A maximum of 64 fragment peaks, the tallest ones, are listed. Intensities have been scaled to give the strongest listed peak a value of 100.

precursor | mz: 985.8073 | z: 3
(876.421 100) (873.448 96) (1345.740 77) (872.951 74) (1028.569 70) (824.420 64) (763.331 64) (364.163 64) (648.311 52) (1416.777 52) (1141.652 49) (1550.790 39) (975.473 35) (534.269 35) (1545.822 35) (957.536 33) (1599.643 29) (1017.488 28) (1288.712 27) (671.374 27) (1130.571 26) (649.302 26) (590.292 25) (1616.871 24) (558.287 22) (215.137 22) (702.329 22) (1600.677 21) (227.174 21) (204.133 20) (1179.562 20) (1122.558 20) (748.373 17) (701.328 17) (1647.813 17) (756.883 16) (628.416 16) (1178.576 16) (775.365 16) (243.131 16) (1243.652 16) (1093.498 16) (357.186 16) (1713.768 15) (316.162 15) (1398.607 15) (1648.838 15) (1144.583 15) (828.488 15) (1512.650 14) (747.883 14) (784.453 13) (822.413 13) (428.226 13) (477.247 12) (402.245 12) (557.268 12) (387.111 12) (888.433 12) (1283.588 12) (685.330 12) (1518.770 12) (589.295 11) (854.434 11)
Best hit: VADSSPFALELLISDDC[Carbamidomethyl]FVLDNGLC[Carbamidomethyl]GK - 99%
Formula: C129H203N31O44S2
Monoisotopic mass: 2954.4042 Da
Precursor error: -1.4 ppm
Share of listed intensity explained: 31%
Cleavages seen: 14 of 26
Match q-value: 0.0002
Protein match: Macrophage-capping protein (CAPG, P40121)
Taxon: Homo sapiens
Residues whose order the peaks leave open: V1-A8, I13-S14, D15-C17, F18-V19, G26-K27
Peak annotations: y(8) = 876.421; y(7) = 763.331; y(3) = 364.163; y(6) = 648.311; y(5) = 534.269; b(10) = 1017.488; int PFALEL = 671.374; b(11) = 1130.571; int PFALE = 558.287; y(2) = 204.133; y(10) = 1122.558; b(8) = 775.365; b(12) = 1243.652; int PFA = 316.162; y(13) = 1512.650; y(4) = 477.247; b(9) = 888.433

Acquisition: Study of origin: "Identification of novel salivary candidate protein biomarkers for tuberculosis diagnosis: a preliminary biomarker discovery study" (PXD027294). Source organism: Homo sapiens. Sample conditions: material: saliva. Enzyme used for proteolysis: trypsin. These are HCD spectra acquired on Q Exactive.